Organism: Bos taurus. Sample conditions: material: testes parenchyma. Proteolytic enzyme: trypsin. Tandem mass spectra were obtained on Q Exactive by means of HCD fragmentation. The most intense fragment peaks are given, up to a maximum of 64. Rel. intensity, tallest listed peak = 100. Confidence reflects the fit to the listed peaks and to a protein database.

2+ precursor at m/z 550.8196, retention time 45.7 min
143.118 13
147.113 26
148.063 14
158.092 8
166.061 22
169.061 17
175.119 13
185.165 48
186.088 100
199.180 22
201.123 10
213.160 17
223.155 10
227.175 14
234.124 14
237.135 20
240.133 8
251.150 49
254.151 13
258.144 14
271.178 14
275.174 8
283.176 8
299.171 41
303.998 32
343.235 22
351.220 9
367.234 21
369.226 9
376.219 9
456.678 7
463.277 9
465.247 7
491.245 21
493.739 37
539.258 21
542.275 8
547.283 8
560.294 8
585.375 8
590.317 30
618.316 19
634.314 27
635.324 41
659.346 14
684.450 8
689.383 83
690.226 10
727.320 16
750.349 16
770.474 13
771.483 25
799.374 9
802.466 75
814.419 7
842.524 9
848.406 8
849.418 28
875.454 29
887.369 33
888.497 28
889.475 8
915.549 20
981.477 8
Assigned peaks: y1 = 147.113, y2 = 275.174, y3 = 376.219, y4 = 491.245, y5 = 590.317, y6 = 689.383, y7 = 802.466, y8 = 915.549, b2 = 186.088, b3 = 299.171, y2-NH3 = 258.144, b2-NH3 = 169.061, a2 = 158.092, a3 = 271.178
ID: ANIIVVDTQK [99%]
Elemental formula: C48H85N13O16 | Monoisotopic mass: 1099.6237 Da | Precursor mass error: +0.8 ppm | Intensity explained: 35% | Protein: Long-chain-fatty-acid--CoA ligase ACSBG1 (ACSBG1, Q2KHW5) | Protein positions: 188-197 | Order not shown by the fragments: A1-N2